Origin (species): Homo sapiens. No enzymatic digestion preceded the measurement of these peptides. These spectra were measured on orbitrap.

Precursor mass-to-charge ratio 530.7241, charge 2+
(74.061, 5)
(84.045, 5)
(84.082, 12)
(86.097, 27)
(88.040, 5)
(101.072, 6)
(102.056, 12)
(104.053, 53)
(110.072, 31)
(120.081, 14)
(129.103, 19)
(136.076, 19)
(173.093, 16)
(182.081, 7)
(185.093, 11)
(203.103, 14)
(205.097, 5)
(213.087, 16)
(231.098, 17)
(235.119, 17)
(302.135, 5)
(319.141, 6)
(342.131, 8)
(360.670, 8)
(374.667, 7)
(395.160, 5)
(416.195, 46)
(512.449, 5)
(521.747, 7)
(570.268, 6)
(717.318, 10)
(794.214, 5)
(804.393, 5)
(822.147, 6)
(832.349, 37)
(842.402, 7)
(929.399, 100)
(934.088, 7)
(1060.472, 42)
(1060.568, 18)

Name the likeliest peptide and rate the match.
MPDEATPHY
P(correct): 99%
Also possible: none in contention

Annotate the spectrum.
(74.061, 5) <immonium T>
(84.045, 5) <immonium E-H2O>
(84.082, 12) <?>
(86.097, 27) <?>
(88.040, 5) <immonium D>
(101.072, 6) <?>
(102.056, 12) <immonium E>
(104.053, 53) <immonium M>
(110.072, 31) <immonium H>
(120.081, 14) <?>
(129.103, 19) <?>
(136.076, 19) <immonium Y>
(173.093, 16) <AT internal>
(182.081, 7) <y1>
(185.093, 11) <PD-CO internal>
(203.103, 14) <?>
(205.097, 5) <?>
(213.087, 16) <PD internal>
(231.098, 17) <?>
(235.119, 17) <PH internal>
(302.135, 5) <EAT internal>
(319.141, 6) <y2>
(342.131, 8) <PDE internal>
(360.670, 8) <?>
(374.667, 7) <?>
(395.160, 5) <?>
(416.195, 46) <y3>
(512.449, 5) <?>
(521.747, 7) <?>
(570.268, 6) <y5-H2O>
(717.318, 10) <y6>
(794.214, 5) <?>
(804.393, 5) <?>
(822.147, 6) <?>
(832.349, 37) <y7>
(842.402, 7) <?>
(929.399, 100) <y8>
(934.088, 7) <?>
(1060.472, 42) <?>
(1060.568, 18) <?>